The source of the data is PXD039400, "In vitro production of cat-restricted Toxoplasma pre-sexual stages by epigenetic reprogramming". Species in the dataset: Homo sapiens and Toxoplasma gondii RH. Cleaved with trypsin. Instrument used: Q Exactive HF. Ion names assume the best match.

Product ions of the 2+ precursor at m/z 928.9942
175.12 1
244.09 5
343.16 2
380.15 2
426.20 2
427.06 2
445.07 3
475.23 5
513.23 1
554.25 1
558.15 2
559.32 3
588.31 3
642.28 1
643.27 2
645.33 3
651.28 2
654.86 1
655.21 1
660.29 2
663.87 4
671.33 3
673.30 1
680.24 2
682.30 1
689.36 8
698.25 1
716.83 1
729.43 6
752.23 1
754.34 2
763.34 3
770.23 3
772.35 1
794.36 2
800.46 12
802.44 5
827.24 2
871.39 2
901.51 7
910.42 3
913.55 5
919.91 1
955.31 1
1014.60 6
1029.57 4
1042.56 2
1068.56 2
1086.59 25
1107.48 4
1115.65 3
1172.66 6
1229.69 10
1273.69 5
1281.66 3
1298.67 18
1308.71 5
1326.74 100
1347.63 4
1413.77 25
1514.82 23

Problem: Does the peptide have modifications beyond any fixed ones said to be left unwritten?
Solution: Nope.

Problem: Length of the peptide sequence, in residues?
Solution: It has 19 residues.

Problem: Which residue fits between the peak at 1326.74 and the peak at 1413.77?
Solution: They sit 87.03 apart, and that matches serine (S) (residue mass 87.03).

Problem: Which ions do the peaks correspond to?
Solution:
mz,ion
175.12,y1 +R
559.32,y5
729.43,y7 +GI
800.46,y8 +A
913.55,y9 +I
1014.60,y10 +T
1115.65,y11 +T
1172.66,y12 +G
1229.69,y13 +G
1326.74,y14 +P
663.87,y14++
1413.77,y15 +S
1514.82,y16 +T
244.09,b2 +DQ
343.16,b3 +V
1298.67,b14
654.86,y14-H2O++
426.20,b4-H2O
513.23,b5-H2O

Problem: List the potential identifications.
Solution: DQVTSPGGTTIAGIAALER
Estimated confidence: near certain, 99%
Next best: none found

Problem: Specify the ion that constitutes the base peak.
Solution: The peak at m/z 1326.74 belongs to y14, i.e. the last 14 residues (PGGTTIAGIAALER), charge 1+.

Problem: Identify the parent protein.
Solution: Pyrroline-5-carboxylate reductase (TGVEG_236070, V4YRT0, Toxoplasma gondii), residues 290 to 308 (not unique: other genes encoding it, 1).